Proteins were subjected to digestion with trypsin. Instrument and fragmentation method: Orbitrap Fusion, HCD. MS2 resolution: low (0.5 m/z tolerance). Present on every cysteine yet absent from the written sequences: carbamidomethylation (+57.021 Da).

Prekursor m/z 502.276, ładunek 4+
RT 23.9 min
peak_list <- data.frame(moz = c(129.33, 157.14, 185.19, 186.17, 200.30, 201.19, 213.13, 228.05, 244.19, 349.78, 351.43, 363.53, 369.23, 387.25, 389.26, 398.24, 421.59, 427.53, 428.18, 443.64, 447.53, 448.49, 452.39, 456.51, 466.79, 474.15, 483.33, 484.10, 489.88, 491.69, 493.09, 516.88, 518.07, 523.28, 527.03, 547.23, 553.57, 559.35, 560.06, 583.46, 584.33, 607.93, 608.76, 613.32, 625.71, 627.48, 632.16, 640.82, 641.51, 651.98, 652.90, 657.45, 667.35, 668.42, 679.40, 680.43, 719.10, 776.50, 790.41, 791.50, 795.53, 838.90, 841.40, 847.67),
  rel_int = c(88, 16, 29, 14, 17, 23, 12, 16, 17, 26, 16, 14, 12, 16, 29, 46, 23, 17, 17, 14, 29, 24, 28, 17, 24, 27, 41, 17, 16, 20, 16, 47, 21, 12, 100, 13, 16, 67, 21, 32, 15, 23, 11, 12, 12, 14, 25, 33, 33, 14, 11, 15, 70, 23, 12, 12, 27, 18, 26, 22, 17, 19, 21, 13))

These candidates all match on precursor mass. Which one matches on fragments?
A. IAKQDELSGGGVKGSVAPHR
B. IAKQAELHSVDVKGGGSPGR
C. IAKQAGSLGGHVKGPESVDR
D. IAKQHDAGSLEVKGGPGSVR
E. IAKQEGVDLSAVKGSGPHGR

E.

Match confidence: firm
Peak annotations: 369.23 -> y(3) | 523.28 -> y(5) | 667.35 -> y(7) | 795.53 -> y(8) | 398.24 -> y(8)^2 | 483.33 -> y(10)^2 | 527.03 -> y(11)^2 | 583.46 -> y(12)^2 | 640.82 -> y(13)^2 | 719.10 -> y(15)^2 | 847.67 -> y(17)^2 | 627.48 -> b(6) | 841.40 -> b(8) | 185.19 -> b(2) or y(3)^2 | 668.42 -> y(7) iso1